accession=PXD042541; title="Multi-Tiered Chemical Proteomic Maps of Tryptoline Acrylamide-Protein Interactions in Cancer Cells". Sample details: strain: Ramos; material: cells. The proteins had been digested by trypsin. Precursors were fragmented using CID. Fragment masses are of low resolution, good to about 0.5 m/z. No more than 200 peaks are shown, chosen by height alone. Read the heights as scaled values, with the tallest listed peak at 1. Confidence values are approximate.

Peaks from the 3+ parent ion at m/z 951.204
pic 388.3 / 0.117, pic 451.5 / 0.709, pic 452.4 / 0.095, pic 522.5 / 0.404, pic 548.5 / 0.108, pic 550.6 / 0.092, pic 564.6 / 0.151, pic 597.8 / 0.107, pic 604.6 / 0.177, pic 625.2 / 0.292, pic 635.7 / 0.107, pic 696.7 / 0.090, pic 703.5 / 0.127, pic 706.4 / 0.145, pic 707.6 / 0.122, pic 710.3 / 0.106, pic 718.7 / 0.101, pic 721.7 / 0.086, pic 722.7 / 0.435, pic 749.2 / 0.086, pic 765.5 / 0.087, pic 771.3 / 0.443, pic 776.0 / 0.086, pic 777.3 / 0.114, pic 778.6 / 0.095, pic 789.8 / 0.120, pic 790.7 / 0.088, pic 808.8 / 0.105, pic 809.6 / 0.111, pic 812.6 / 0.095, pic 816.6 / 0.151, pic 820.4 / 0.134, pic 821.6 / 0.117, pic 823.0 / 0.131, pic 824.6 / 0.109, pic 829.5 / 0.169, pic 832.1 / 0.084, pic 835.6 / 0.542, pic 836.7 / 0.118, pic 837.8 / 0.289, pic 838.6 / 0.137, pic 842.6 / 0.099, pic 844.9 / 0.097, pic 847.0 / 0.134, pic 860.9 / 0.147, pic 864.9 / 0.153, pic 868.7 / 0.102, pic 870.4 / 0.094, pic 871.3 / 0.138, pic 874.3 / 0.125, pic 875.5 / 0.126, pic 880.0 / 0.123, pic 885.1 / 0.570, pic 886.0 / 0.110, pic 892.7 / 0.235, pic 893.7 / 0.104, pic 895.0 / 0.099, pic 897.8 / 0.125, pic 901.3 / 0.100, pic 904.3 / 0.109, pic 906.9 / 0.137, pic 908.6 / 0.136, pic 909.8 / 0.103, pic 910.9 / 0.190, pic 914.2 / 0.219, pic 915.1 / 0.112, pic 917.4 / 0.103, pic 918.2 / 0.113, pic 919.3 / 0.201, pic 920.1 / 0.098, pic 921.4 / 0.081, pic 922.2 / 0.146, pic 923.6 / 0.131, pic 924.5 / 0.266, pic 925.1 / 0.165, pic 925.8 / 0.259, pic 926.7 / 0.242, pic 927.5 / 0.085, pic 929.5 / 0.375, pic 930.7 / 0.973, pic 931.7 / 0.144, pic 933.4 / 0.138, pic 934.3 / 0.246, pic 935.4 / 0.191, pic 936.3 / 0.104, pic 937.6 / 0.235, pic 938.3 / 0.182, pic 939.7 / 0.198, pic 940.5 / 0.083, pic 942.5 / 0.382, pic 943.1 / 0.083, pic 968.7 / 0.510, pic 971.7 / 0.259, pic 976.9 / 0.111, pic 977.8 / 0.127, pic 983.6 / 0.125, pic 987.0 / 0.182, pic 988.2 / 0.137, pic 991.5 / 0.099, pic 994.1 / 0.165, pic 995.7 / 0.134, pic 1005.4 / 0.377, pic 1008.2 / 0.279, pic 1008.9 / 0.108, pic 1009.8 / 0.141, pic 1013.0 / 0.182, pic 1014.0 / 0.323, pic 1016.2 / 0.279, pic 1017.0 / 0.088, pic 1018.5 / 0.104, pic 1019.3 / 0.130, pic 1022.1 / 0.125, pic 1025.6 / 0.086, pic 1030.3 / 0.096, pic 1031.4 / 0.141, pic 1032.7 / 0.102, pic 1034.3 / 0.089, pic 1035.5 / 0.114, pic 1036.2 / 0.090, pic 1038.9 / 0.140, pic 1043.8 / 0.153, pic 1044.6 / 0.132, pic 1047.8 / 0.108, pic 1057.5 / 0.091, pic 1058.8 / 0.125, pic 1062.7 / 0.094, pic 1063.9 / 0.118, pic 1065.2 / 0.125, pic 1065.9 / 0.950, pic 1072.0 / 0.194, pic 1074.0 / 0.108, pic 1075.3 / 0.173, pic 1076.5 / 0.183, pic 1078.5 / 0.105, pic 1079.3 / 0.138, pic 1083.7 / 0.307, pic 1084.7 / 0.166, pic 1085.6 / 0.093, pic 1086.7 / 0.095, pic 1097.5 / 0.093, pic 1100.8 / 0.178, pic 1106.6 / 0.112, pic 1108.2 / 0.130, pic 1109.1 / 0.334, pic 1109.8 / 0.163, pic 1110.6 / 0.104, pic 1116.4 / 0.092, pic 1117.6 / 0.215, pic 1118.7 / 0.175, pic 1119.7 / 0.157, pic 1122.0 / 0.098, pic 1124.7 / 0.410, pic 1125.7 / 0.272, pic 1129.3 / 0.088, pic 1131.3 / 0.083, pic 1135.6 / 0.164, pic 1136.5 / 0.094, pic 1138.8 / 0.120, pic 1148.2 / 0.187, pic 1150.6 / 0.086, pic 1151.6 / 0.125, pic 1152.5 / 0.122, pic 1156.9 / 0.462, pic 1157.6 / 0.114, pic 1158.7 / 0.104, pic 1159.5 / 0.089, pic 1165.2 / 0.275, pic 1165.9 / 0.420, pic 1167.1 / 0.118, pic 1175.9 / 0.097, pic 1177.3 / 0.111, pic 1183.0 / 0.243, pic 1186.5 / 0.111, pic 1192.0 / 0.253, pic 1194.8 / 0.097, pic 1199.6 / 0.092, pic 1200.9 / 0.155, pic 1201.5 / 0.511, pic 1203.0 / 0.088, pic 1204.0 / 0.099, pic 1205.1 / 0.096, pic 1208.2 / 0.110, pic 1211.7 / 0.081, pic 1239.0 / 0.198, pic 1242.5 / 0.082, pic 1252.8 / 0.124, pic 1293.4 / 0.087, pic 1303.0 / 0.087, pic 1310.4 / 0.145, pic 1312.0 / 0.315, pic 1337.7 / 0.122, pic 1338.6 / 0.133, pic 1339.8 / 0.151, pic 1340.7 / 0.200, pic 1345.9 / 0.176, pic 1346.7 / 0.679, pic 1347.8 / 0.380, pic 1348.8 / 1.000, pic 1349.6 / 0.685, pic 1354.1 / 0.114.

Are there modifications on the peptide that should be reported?
Yes, the following: a TMTpro tag on the N-terminus, a TMTpro tag on K6 and a TMTpro tag on K17.

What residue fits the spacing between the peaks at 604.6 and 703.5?
Measured gap 98.9 versus residue mass 99.1: a match to valine (V).

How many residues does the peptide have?
17 amino acid residues.

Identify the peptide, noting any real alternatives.
[+304.2071]-ALDVLK[+304.2071]YEEVDMDSLAK[+304.2071] (99%)

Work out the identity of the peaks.
451.5 y1 | 522.5 y2 | 722.7 y4 | 968.7 y6 | 1083.7 y7 | 1075.3 y13++ | 1124.7 y14++ | 1239.0 y16++ | 604.6 b3 | 703.5 b4 | 816.6 b5 | 771.3 b8++ | 835.6 b9++ | 885.1 b10++ | 942.5 b11++ | 1065.9 b13++ | 1109.1 b14++ | 1165.9 b15++ | 1201.5 b16++ | 1156.9 b15-H2O++ | 452.4 y1 13C | 1084.7 y7 13C

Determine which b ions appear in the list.
b3, b4, b5, b8, b9, b10, b11, b13, b14, b15 and b16.

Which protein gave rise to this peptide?
5-taurinomethyluridine-[tRNA] synthase subunit MTO1, mitochondrial (MTO1, Q9Y2Z2), residues 572 to 588.